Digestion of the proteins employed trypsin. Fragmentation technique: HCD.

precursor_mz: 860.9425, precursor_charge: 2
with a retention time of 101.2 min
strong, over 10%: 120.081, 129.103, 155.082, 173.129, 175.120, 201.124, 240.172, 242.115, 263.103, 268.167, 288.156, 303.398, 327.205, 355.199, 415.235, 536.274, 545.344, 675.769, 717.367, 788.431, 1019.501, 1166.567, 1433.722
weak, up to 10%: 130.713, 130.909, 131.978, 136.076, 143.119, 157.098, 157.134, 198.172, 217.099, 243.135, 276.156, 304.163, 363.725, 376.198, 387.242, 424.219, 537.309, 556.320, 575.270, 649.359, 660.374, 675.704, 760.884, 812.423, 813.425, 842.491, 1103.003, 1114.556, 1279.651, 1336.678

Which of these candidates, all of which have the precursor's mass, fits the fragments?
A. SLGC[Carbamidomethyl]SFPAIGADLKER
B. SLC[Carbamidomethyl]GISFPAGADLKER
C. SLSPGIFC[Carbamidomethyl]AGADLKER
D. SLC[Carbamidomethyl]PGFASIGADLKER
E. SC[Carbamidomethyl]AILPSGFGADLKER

The answer is SLSPGIFC[Carbamidomethyl]AGADLKER, option C. Looking at matched b and y ions, we get 7 for A, 7 for B, 14 for C, 7 for D and 5 for E.

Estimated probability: 99%
Fragment ions: y1 +R 175.120, y2 +E 304.163, y4 +LK 545.344, y5 +D 660.374, y7 +GA 788.431, y9 +C[Carbamidomethyl]A 1019.501, y10 +F 1166.567, y11 +I 1279.651, y12 +G 1336.678, y13 +P 1433.722, y13²⁺ 717.367, y14²⁺ +S 760.884, b2 +SL 201.124, b3 +S 288.156, y3-NH3 415.235, y10-NH3²⁺ 575.270, b5-H2O 424.219, b6-H2O 537.309, a2 173.129, int PG 155.082, int SPG 242.115, int PGI 268.167, int LSPG 355.199, imm(F) 120.081